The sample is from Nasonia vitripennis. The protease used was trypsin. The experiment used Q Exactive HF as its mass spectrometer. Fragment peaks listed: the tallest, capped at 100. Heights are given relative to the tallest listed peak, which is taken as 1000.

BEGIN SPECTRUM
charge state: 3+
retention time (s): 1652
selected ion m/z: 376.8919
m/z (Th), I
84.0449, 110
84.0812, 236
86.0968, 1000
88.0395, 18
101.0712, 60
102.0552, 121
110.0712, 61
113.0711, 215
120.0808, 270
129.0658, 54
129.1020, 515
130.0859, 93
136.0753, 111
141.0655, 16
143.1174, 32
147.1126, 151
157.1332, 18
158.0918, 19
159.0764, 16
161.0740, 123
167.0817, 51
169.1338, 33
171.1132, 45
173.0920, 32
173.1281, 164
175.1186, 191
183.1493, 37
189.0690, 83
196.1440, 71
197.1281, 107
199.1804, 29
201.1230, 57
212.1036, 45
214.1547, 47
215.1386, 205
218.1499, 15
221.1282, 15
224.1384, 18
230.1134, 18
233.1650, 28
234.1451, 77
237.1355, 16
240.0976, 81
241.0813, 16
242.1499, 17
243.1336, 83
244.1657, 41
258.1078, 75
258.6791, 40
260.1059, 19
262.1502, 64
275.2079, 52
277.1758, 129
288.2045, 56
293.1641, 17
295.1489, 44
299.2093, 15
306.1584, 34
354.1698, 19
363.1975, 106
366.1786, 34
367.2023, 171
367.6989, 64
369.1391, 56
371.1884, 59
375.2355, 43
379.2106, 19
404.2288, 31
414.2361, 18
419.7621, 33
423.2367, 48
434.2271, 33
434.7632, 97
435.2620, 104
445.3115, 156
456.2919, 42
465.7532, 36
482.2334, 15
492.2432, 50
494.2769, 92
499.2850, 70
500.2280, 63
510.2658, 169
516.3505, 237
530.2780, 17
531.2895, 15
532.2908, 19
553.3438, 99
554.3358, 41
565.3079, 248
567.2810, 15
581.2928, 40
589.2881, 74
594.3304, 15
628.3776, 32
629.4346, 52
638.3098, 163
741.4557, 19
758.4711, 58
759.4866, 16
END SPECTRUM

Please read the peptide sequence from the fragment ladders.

From precursor m/z 376.8919 and charge 3+, the neutral mass comes to 1127.654 Da.

Starting from water plus a proton (19.018), the y series reads from the C-terminus:
y1 147.1126: +128.0948 = K
y2 275.2079: +128.0953 = K
y4 445.3115: +170.1036 = a gap (could be A + V, or G + L/I, in either order)
y5 516.3505: +71.0390 = A
y6 629.4346: +113.0841 = L/I
y7 758.4711: +129.0365 = E
Remainder from the last y ion to MH+: 370.19 = an unread stretch

From the N-terminus, the b series, with one proton (1.007) as its origin:
b2 243.1336: +242.1263 = a gap (could be E + L/I, or K + N, in either order)
b3 371.1884: +128.0548 = Q
b4 500.2280: +129.0396 = E

What the steps support is (242.1263 Da)QELA(170.1036 Da)KK; they leave the rest open. Any L could be I.

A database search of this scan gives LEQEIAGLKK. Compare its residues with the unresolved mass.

LE accounts for the 242.1263 gap (calc. 242.127).
GL accounts for the 170.1036 gap (calc. 170.106).
Its calculated mass is 1127.655 Da, and the precursor gives 1127.654.

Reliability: firm
Peak annotations: 86.0968 -> immonium L/I, 129.1020 -> y(1)-H2O, 516.3505 -> y(5), 84.0812 -> immonium K-NH3, 215.1386 -> a(2), 445.3115 -> y(4), 147.1126 -> y(1), 102.0552 -> immonium E, 84.0449 -> immonium E-H2O, 435.2620 -> y(8)-NH3(2+), 434.7632 -> y(8)-H2O(2+), 130.0859 -> y(1)-NH3, 243.1336 -> b(2), 499.2850 -> y(9)-H2O(2+), 500.2280 -> b(4), 101.0712 -> immonium Q, 371.1884 -> b(3), 758.4711 -> y(7), 275.2079 -> y(2), 629.4346 -> y(6), 258.6791 -> y(5)(2+), 741.4557 -> y(7)-NH3, 354.1698 -> b(3)-NH3, 242.1499 -> internal-IAG, 299.2093 -> internal-GLK